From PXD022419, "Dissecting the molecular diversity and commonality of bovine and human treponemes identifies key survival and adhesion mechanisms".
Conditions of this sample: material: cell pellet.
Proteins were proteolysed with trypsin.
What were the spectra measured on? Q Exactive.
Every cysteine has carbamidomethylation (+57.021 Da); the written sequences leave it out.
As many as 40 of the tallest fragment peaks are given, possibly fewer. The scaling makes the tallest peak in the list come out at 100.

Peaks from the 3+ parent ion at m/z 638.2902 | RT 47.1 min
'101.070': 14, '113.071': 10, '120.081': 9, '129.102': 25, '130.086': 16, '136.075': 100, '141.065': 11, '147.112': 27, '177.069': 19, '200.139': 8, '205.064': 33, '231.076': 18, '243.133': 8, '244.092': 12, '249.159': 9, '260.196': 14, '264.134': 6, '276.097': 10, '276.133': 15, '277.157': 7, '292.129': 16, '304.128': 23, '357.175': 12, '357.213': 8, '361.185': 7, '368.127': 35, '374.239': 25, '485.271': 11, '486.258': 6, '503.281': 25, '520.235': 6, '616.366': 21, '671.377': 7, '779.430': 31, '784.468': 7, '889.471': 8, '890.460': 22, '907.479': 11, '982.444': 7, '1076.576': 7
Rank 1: M(ox)NDAEIIQSFDNEKDK (toss-up, 60%); or QNDFNFCPNCGGKNIK (long shot, 20%)
The evidence is split between these peptides.
Peaks accounted for, assuming the first: 101.070 -> immonium Q; 120.081 -> immonium F; 129.102 -> y(1)-H2O; 130.086 -> y(1)-NH3; 147.112 -> y(1); 982.444 -> y(8)
Probably co-isolated: M(ox)GYQYIENLK [z=2] - 205.064 -> b(2); 260.196 -> y(2); 368.127 -> b(3); 374.239 -> y(3); 503.281 -> y(4); 616.366 -> y(5); 779.430 -> y(6)